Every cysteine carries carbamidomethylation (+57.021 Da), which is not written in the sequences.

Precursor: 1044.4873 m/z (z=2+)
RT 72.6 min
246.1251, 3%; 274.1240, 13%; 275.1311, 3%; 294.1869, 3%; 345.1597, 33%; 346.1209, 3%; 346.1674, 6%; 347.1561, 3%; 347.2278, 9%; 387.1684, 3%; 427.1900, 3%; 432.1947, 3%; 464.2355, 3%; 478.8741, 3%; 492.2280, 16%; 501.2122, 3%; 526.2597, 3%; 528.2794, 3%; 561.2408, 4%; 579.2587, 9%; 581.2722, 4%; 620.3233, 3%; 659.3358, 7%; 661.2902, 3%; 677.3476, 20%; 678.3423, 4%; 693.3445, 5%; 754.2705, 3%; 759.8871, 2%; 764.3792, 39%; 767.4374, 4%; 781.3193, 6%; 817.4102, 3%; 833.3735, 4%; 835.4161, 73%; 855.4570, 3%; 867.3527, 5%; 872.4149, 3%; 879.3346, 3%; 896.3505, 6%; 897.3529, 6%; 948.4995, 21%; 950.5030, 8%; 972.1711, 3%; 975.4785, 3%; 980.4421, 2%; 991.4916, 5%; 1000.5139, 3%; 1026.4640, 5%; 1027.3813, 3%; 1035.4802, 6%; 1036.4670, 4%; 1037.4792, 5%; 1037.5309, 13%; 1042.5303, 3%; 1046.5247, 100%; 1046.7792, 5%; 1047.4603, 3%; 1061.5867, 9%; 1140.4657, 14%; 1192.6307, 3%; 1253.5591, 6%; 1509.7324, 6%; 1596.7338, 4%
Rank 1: CLAFSSDDMLIASGSGESLK (prob. 99%)
Molecular formula: C87H142N22O33S2; Explained intensity: 58%; Bonds covered: 13 of 19; Observed mass: 2086.960 Da; Residues the ladder does not order: C1-L2, S6-D7, S15-E17, S18-K20
Assignments: y3 347.2278, y6 620.3233, y7 677.3476, y8 764.3792, y9 835.4161, y10 948.4995, y11 1061.5867, y12 1192.6307, y15 1509.7324, y16 1596.7338, y17 2+ 872.4149, b2 274.1240, b3 345.1597, b4 492.2280, b5 579.2587, b7 781.3193, b8 896.3505, b9 1027.3813, b10 1140.4657, b11 1253.5591, y7-H2O 659.3358, y9-H2O 817.4102, b5-H2O 561.2408, a2 246.1251, a4 464.2355, p-H2O 2+ 1035.4802, b8 isotope 897.3529

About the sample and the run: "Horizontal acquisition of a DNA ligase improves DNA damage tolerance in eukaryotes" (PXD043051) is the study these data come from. Taxon: Adineta vaga. Experimental condition: material: whole animal soluble protein extract. Cleaved with trypsin. Data acquired on timsTOF Pro.